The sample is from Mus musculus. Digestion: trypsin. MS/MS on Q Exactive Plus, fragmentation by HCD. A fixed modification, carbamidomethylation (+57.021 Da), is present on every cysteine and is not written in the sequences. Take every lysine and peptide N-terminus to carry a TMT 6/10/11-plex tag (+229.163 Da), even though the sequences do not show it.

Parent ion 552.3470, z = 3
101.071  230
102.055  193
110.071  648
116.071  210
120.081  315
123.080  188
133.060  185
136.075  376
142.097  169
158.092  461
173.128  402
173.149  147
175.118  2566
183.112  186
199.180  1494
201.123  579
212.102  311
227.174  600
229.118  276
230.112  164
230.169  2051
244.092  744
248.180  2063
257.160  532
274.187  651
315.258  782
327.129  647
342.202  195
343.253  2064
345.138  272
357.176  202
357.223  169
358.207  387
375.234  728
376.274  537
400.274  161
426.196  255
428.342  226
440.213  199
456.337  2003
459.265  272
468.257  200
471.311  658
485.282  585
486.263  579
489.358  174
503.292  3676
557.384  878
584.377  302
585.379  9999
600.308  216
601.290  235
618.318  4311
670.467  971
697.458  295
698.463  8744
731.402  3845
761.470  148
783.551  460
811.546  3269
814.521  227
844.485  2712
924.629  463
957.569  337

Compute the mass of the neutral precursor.
Using (m/z − 1.00728) × 3, the mass is 1654.019 Da.

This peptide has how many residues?
A total of 12 residues.

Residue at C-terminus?
Arginine, R.

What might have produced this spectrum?
LLELILLDQTVR, 0.99

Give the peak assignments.
585.38 b3 | 698.46 b4 | 618.32 y5 | 731.40 y6 | 503.29 y4 | 811.55 b5 | 844.49 y7 | 175.12 y1 | 343.25 b1 | 230.17 whole tag | 456.34 b2 | 199.18 internal-LI-CO | 670.47 a4 | 557.38 a3 | 315.26 a1 | 244.09 internal-DQ | 375.23 y3 | 274.19 y2 | 327.13 internal-DQT-H2O | 227.17 internal-LI | 485.28 y4-H2O | 486.26 y4-NH3 | 201.12 internal-TV | 257.16 y2-NH3 | 924.63 b6 | 158.09 y1-NH3 | 783.55 a5 | 173.13 internal-TV-CO | 358.21 y3-NH3 | 957.57 y8 | 212.10 internal-QT-H2O | 229.12 internal-LD | 345.14 internal-DQT | 601.29 y5-NH3 | 101.07 immonium Q | 428.34 a2 | 600.31 y5-H2O | 357.18 internal-LDQ | 342.20 internal-LLD | 102.06 immonium E | 183.11 internal-TV-H2O | 357.22 y3-H2O | 230.11 internal-QT

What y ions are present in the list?
y1, y2, y3, y4, y5, y6, y7 and y8.

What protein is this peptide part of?
Protein virilizer homolog (Virma, A2AIV2), residues 534 to 545.

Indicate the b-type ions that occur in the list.
b1, b2, b3, b4, b5 and b6.

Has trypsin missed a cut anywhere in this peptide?
No missed cleavages.